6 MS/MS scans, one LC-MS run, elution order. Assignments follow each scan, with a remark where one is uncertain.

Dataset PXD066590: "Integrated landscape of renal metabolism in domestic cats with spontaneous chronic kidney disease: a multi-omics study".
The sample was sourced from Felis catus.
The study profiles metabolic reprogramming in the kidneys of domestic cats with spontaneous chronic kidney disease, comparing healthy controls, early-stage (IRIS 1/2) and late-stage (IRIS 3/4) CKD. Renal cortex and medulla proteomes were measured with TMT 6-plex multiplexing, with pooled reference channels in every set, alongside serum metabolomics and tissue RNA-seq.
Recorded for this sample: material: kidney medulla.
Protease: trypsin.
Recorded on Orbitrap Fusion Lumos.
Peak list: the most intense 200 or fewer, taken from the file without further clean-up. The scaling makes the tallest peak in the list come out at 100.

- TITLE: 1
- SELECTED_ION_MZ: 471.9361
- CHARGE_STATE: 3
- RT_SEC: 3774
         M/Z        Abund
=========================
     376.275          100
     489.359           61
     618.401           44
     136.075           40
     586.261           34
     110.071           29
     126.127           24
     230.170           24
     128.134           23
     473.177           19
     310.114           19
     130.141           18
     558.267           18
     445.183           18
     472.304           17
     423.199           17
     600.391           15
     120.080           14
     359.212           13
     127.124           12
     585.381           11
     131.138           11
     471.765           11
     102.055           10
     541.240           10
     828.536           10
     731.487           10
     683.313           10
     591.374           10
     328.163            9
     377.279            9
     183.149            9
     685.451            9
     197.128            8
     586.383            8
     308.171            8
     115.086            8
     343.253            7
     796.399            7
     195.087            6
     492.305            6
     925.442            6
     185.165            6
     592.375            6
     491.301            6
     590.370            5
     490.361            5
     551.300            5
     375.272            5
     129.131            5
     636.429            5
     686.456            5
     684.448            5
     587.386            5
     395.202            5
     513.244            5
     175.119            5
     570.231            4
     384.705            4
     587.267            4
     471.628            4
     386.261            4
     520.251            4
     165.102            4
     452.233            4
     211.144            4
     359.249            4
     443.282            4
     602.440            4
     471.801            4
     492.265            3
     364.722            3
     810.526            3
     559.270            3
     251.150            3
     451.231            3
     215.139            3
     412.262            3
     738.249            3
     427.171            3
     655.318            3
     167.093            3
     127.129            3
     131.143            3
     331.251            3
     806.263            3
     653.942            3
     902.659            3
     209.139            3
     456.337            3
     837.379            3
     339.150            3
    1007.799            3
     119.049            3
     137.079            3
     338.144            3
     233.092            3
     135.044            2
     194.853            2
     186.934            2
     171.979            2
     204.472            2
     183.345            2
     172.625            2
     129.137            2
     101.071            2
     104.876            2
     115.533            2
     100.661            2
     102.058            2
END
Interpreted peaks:
ion	m/z
y1	376.275
y2	489.359
y3	618.401
y4	731.487
y5	828.536
b5	586.261
b6	683.313
b7	796.399
b8	925.442
y1-NH3	359.249
y3-H2O	600.391
y5-H2O	810.526
a5	558.267
a6	655.318
GH-CO internal	167.093
LP-CO internal	183.149
GH internal	195.087
LP internal	211.144
HL internal	251.150
GHL internal	308.171
DGH internal	310.114
DGHL internal	423.199
immonium E	102.055
immonium H	110.071
immonium Y	136.075
cleaved tag	230.170
tag reporter	126.127
tag reporter	127.124
tag reporter	127.129
tag reporter	128.134
tag reporter	129.131
tag reporter	129.137
tag reporter	130.141
tag reporter	131.138
tag reporter	131.143
immonium Y isotope	137.079
y1 isotope	377.279
y2 isotope	490.361
a5 isotope	559.270
b5 isotope	587.267
Peptide: YDGHLPIEIK[TMT6plex] - high, 99%
Mass error: -0.1 ppm
Bond coverage: 5 of 9
From protein: Nicotinamide phosphoribosyltransferase (NAMPT, A0ABI7XB65)

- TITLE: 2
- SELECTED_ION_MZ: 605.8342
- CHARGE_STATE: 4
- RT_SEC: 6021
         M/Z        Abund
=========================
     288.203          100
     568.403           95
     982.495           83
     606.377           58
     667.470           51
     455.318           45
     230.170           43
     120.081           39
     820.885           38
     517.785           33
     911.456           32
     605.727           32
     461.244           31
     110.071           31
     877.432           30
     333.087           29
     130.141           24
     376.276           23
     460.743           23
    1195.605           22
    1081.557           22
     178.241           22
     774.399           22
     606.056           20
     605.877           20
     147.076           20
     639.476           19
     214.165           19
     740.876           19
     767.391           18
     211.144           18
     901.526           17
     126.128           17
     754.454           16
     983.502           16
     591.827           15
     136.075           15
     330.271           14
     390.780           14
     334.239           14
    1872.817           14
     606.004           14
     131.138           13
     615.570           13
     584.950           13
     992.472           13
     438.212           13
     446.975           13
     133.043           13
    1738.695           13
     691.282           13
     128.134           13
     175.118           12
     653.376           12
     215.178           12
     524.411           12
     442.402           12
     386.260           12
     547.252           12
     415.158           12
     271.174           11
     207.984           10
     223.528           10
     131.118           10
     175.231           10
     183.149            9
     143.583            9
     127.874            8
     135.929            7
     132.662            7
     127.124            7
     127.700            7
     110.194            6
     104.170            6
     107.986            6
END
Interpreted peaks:
ion	m/z
y1	175.118
y2	288.203
y6	774.399
y7	911.456
y8	982.495
y9	1081.557
y10	1195.605
y13++	740.876
y14++	820.885
y15++	877.432
b2	455.318
b3	568.403
b4	667.470
b4++	334.239
b5++	390.780
y2-NH3	271.174
a1	330.271
a4	639.476
PL-CO internal	183.149
PL internal	211.144
C[Carbamidomethyl]GD internal	333.087
immonium H	110.071
immonium C(cam)	133.043
cleaved tag	230.170
tag reporter	126.128
tag reporter	127.124
tag reporter	128.134
tag reporter	130.141
tag reporter	131.138
y8 isotope	983.502
Peptide: K[TMT6plex]PLVLC[Carbamidomethyl]GDLNVAHEEIDLR - high, 99%
Mass error: -0.8 ppm
Bond coverage: 12 of 18
From protein: DNA-(apurinic or apyrimidinic site) endonuclease (APEX1, A0ABI7XEN7)

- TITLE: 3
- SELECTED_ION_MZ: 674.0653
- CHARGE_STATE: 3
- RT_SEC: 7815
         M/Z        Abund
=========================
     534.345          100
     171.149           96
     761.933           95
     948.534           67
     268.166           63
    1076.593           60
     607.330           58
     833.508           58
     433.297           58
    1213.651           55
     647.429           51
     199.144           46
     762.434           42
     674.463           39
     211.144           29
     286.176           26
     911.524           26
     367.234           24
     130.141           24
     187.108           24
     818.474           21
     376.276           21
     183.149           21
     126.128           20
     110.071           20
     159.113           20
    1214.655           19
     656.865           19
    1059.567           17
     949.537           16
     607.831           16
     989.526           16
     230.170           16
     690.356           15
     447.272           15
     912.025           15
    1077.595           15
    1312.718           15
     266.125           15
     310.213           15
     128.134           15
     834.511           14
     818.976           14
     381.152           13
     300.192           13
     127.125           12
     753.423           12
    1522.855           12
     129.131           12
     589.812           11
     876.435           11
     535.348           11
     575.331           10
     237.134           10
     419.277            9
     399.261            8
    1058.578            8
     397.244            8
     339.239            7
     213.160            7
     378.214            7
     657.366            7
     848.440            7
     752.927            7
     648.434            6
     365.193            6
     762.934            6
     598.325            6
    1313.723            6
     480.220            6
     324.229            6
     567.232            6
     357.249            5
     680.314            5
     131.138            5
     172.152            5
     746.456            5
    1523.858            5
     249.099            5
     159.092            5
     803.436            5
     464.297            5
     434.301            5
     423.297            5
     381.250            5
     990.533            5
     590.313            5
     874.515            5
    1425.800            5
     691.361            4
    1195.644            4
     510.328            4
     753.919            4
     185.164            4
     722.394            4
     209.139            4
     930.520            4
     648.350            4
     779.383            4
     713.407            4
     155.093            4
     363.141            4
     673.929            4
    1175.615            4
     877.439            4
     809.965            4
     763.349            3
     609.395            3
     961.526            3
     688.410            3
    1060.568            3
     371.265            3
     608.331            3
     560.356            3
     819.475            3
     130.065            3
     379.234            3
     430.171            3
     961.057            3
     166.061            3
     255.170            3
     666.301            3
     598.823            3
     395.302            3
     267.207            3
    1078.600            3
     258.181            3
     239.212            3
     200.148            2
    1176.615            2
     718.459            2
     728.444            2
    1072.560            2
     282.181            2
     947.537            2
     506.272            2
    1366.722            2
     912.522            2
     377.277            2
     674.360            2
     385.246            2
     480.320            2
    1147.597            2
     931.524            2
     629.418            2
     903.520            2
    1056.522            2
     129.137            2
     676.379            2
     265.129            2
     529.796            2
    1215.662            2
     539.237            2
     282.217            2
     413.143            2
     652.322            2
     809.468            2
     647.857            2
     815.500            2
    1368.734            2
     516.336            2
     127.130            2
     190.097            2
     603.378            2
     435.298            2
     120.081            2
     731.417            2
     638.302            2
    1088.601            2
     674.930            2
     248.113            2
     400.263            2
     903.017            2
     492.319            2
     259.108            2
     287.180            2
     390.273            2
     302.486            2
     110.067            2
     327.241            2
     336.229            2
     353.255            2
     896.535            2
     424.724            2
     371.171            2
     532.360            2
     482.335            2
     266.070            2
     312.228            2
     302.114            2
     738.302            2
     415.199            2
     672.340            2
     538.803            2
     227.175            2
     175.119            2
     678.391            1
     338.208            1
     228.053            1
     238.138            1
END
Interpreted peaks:
ion	m/z
y1	376.276
y2	433.297
y3	534.345
y4	647.429
y5	833.508
y6	948.534
y7	1076.593
y7++	538.803
y8	1213.651
y8++	607.330
y9	1312.718
y9++	656.865
y10	1425.800
y10++	713.407
y11	1522.855
y11++	761.933
y12++	818.474
y14++	911.524
y15++	961.057
b2	199.144
b3	286.176
b4	385.246
y3-H2O	516.336
y4-H2O	629.418
y5-H2O	815.500
y6-H2O	930.520
y7-H2O	1058.578
y7-NH3	1059.567
y7-H2O++	529.796
y8-H2O	1195.644
y8-H2O++	598.325
y9-H2O++	647.857
y9-NH3++	648.350
y11-H2O++	752.927
y11-NH3++	753.423
y12-H2O++	809.468
y12-NH3++	809.965
y14-NH3++	903.017
b3-H2O	268.166
b4-H2O	367.234
b5-H2O	480.320
a2	171.149
a3	258.181
a4	357.249
VS-CO internal	159.113
LP-CO internal	183.149
VL-CO internal	185.164
VS internal	187.108
VH-CO internal	209.139
LP internal	211.144
VL internal	213.160
VH internal	237.134
HQ internal	266.125
SVL-H2O internal	282.181
SVL internal	300.192
DW internal	302.114
VLP internal	310.213
LPI internal	324.229
VHQ internal	365.193
HQD internal	381.152
SVLP internal	397.244
VSVL internal	399.261
DWL internal	415.199
VLPI internal	423.297
QDW internal	430.171
PIVH internal	447.272
VHQD internal	480.220
HQDW internal	567.232
PIVHQ internal	575.331
PIVHQD internal	690.356
immonium H	110.071
immonium W	159.092
cleaved tag	230.170
tag reporter	126.128
tag reporter	127.125
tag reporter	127.130
tag reporter	128.134
tag reporter	129.131
tag reporter	129.137
tag reporter	130.141
tag reporter	131.138
a2 isotope	172.152
b2 isotope	200.148
VH internal isotope	238.138
b3 isotope	287.180
y1 isotope	377.277
VSVL internal isotope	400.263
y2 isotope	434.301
y3 isotope	535.348
y8-H2O++ isotope	598.823
y8++ isotope	607.831
y8++ 2nd isotope	608.331
y4 isotope	648.434
y9++ isotope	657.366
PIVHQD internal isotope	691.361
y11-NH3++ isotope	753.919
y11++ isotope	762.434
y11++ 2nd isotope	762.934
y12++ isotope	818.976
y12++ 2nd isotope	819.475
y5 isotope	834.511
y14-NH3++ isotope	903.520
y14++ isotope	912.025
y14++ 2nd isotope	912.522
y6-H2O isotope	931.524
y6 isotope	949.537
y7-NH3 isotope	1060.568
y7 isotope	1077.595
y7 2nd isotope	1078.600
y8 isotope	1214.655
y8 2nd isotope	1215.662
y9 isotope	1313.723
y11 isotope	1523.858
Peptide: VVSVLPIVHQDWLTGK[TMT6plex] - high, 99%
Mass error: +1.0 ppm
Bond coverage: 15 of 15

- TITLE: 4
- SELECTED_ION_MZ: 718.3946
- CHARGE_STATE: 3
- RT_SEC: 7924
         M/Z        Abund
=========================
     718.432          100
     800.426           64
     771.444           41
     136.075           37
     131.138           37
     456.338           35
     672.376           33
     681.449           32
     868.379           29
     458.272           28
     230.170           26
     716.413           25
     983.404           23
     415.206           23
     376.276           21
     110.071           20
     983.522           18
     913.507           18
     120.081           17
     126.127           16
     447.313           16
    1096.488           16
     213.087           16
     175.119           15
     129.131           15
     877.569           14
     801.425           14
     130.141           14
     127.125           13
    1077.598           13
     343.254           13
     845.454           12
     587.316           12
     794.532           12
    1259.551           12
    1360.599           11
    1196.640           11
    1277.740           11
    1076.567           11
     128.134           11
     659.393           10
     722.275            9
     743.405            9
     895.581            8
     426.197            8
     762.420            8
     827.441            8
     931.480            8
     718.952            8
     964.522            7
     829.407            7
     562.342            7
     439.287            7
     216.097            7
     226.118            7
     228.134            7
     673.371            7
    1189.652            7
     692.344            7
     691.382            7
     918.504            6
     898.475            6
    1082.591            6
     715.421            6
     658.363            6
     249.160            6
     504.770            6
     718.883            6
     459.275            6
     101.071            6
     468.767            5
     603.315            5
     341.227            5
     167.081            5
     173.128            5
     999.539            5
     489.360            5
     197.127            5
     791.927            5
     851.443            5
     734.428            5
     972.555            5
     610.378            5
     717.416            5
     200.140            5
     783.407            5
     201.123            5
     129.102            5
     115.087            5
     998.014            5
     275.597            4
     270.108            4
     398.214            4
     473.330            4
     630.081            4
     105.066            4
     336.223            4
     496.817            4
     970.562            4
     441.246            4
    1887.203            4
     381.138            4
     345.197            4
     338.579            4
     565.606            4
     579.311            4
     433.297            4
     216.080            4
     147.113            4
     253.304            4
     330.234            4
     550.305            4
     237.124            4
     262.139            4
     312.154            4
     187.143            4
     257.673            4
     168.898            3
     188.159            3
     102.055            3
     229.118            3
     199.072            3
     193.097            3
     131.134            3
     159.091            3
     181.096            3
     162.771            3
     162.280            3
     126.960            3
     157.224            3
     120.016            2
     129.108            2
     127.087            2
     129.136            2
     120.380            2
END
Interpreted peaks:
ion	m/z
y1	175.119
y4	458.272
y5	587.316
y7	743.405
y8	800.426
y9	913.507
y10	1076.567
y11	1189.652
b2	216.097
b8	851.443
b9	964.522
b10	1077.598
y4-NH3	441.246
y8-NH3	783.407
y14-NH3++	762.420
b2-NH3	199.072
b18-H2O++	931.480
LGG internal	228.134
immonium Q	101.071
immonium E	102.055
immonium H	110.071
immonium Y	136.075
tag reporter	126.127
tag reporter	127.125
tag reporter	128.134
tag reporter	129.131
tag reporter	129.136
tag reporter	130.141
tag reporter	131.134
tag reporter	131.138
y4 isotope	459.275
y8 isotope	801.425
Peptide: SQGLNLHTLLYLGGVEPSVR - high, 99%
Mass error: -1.0 ppm
Bond coverage: 10 of 19
From protein: Heparan sulfate proteoglycan 2 (HSPG2, A0ABI8AJX6)

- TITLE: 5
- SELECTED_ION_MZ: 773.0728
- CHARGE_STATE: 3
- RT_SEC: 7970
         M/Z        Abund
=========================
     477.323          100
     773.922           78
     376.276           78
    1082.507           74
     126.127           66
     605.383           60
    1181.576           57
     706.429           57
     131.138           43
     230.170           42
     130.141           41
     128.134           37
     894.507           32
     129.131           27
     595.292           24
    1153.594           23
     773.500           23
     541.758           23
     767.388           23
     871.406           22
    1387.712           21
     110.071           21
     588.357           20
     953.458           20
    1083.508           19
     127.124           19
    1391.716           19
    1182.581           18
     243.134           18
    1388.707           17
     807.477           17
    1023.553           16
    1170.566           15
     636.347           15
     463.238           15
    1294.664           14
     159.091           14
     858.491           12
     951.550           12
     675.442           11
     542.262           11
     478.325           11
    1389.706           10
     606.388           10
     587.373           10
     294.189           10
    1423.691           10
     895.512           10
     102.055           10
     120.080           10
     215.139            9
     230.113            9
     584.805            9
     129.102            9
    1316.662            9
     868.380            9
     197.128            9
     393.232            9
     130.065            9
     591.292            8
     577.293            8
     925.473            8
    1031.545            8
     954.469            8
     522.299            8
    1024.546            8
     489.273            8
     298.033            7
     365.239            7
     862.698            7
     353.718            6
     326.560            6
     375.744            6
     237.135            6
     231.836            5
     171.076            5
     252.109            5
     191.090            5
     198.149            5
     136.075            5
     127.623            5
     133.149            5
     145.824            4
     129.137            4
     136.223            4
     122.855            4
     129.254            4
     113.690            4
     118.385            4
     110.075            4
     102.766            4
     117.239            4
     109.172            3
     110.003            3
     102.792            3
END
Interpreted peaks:
ion	m/z
y1	376.276
y2	477.323
y3	605.383
y4	706.429
y4++	353.718
y5	807.477
y6	894.507
y7	1023.553
b2	215.139
b5	522.299
b6	636.347
b7	767.388
b8	953.458
b9	1082.507
b9++	541.758
b10	1181.576
b10++	591.292
b11	1294.664
b12	1423.691
y3-H2O	587.373
y3-NH3	588.357
y3-H2O++	294.189
b2-H2O	197.128
a8	925.473
TQ internal	230.113
LE internal	243.134
HN internal	252.109
immonium E	102.055
immonium H	110.071
immonium W	159.091
cleaved tag	230.170
tag reporter	126.127
tag reporter	127.124
tag reporter	128.134
tag reporter	129.131
tag reporter	129.137
tag reporter	130.141
tag reporter	131.138
y2 isotope	478.325
b9++ isotope	542.262
y3 isotope	606.388
y6 isotope	895.512
b8 isotope	954.469
b9 isotope	1083.508
b10 isotope	1182.581
Peptide: LTGLHNMWEVLESTTQTK[TMT6plex] - high, 99%
Mass error: -0.9 ppm
Bond coverage: 14 of 17
From protein: Spectrin beta chain (SPTBN1, A0ABI7VQT8)

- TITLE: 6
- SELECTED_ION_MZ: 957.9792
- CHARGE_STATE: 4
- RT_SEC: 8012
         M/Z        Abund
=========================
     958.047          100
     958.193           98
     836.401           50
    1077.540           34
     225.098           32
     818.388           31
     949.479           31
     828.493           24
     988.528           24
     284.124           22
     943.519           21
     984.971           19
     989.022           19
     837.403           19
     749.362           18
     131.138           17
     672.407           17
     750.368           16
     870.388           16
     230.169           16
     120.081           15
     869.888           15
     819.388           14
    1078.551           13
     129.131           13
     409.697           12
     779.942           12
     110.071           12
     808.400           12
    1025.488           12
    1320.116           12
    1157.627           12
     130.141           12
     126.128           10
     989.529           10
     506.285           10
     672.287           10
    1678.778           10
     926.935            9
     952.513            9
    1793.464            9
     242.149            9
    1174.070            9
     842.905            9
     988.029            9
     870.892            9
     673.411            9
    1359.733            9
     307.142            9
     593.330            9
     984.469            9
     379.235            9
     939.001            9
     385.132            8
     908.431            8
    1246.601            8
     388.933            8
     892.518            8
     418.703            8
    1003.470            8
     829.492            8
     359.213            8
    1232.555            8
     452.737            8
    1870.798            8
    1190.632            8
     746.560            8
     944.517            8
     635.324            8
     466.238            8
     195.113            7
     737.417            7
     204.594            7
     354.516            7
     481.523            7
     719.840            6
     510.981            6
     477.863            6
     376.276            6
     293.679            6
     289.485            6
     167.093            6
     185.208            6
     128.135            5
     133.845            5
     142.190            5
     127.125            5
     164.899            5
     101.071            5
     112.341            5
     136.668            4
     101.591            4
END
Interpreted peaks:
ion	m/z
y6	672.407
y8	828.493
y9	943.519
y15	1678.778
y16++	908.431
y18++	1025.488
y23++	1246.601
y24++	1320.116
b2	506.285
b3	635.324
b4	749.362
b5	836.401
b6	949.479
b7	1077.540
b8	1190.632
b5-H2O	818.388
a5	808.400
immonium Q	101.071
immonium H	110.071
immonium F	120.081
cleaved tag	230.169
tag reporter	126.128
tag reporter	127.125
tag reporter	128.135
tag reporter	129.131
tag reporter	130.141
tag reporter	131.138
y6 isotope	673.411
b4 isotope	750.368
b5-H2O isotope	819.388
y8 isotope	829.492
b5 isotope	837.403
y9 isotope	944.517
b7 isotope	1078.551
Peptide: [TMT6plex]-FEENSIQLFGSGIQPHHC[Carbamidomethyl]DLTN[Deamidated]MDGVVTVTPR - medium, 70%; [TMT6plex]-FEENSIQLFGSGIQPHHC[Carbamidomethyl]DLTNMDGVVTVTPR at M+1 - very low, 20%
The 1 Da shift has two readings: isotope or deamidation.
From protein: Afadin, adherens junction formation factor (AFDN, A0ABI7ZT48)